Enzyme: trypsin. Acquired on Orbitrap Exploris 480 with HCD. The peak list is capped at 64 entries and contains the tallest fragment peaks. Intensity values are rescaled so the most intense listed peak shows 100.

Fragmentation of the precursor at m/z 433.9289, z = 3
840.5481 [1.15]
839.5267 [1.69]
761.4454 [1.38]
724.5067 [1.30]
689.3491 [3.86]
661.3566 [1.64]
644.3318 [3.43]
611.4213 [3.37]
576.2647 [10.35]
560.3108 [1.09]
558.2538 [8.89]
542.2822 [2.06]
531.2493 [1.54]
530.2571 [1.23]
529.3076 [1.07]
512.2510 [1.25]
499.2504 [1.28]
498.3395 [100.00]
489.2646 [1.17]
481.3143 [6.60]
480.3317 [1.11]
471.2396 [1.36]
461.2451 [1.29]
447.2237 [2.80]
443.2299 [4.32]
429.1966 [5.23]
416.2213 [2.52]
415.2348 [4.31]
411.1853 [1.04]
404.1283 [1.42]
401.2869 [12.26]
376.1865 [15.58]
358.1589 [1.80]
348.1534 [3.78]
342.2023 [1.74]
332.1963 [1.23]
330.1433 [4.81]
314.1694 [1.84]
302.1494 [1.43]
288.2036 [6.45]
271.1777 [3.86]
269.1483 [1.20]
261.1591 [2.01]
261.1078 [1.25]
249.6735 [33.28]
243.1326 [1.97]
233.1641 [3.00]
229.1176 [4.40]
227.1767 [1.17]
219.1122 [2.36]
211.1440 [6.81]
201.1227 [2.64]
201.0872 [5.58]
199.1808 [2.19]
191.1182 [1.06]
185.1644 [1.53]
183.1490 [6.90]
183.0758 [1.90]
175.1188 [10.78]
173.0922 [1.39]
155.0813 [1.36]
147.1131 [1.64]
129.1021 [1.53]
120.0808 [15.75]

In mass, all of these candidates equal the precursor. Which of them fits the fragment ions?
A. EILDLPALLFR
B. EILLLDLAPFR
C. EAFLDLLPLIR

Candidate C. b and y ions matched to peaks: 3 for A, 2 for B and 13 for C.

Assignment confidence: 0.99
Fragment assignments: y1 (175.1188), y2 (288.2036), y3 (401.2869), y4 (498.3395), y4++ (249.6735), y5 (611.4213), y6 (724.5067), y7 (839.5267), b2 (201.0872), b3 (348.1534), b4 (461.2451), b5 (576.2647), b6 (689.3491), y2-NH3 (271.1777), y4-H2O (480.3317), y4-NH3 (481.3143), b2-H2O (183.0758), b3-H2O (330.1433), b4-H2O (443.2299), b5-H2O (558.2538), a2 (173.0922), a6 (661.3566), int. LP-CO (183.1490), int. AF-CO (191.1182), int. LL-CO (199.1808), int. LD-CO (201.1227), int. LP (211.1440), int. AF (219.1122), int. LL (227.1767), int. LD (229.1176), int. FL-CO (233.1641), int. FL (261.1591), int. AFL (332.1963), int. LDL (342.2023), int. FLD (376.1865), int. AFLD (447.2237), imm(F) (120.0808)